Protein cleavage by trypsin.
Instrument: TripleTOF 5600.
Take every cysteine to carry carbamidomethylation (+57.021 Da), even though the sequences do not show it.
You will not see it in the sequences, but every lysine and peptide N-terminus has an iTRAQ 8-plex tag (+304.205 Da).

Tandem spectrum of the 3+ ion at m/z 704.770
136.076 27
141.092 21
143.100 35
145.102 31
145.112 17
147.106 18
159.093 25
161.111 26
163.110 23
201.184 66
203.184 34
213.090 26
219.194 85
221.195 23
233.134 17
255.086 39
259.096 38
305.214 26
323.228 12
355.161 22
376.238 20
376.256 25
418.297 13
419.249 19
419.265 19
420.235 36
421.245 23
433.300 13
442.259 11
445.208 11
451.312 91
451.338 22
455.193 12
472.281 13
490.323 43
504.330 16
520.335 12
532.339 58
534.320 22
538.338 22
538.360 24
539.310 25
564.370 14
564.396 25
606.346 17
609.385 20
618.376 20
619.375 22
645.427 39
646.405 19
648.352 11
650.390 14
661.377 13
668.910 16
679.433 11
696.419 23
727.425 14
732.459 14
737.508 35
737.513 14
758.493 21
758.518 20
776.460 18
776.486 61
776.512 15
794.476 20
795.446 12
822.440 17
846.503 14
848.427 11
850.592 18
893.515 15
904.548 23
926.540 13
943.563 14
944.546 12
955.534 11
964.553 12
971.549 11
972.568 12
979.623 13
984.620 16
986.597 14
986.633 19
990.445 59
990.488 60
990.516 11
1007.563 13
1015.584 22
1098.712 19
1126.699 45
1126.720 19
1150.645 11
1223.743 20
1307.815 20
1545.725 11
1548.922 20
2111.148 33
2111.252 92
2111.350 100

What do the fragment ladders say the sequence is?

The neutral mass is 2111.288 Da for the 3+ precursor at m/z 704.770.

In the y series, reading runs from the C-terminus and begins at water plus a proton (19.018):
y1 451.312: +432.294 = K(+304.21)
y2 564.396: +113.084 = L/I
y3 679.433: +115.037 = D
y4 776.486: +97.053 = P
y6 986.633: +210.147 = possibly L/I + P
Difference between MH+ and the last y ion: 1125.66 = a stretch that the mass alone does not identify

b ladder as read from the N-terminus, with a proton (1.007) as the base:
b1 737.513: +736.506 = K(+304.21) with the terminal +304.21
b2 850.592: +113.079 = L/I
b3 979.623: +129.031 = E
b4 1126.699: +147.076 = F
b5 1223.743: +97.044 = P
b(n) 1548.922: +325.179 = a stretch that the mass alone does not identify
From the final b ion to the whole peptide (MH+ minus water): 545.36 = a stretch that the mass alone does not identify

b 1223.743 plus y 776.486 differs from the neutral mass plus two protons by 113.07 = L/I

Peptide matched to the spectrum: KIEFPLPDIK, computed mass 2111.312 Da. The masses do not tell L from I, so that choice is not read from the ladders.

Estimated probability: 0.99
Peak labels:
305.214 intact tag
451.312 y1
490.323 b3(2+)
564.396 y2
679.433 y3
737.513 b1
776.486 y4
850.592 b2
979.623 b3
986.633 y6
1098.712 a4
1126.699 b4
1223.743 b5
1548.922 b8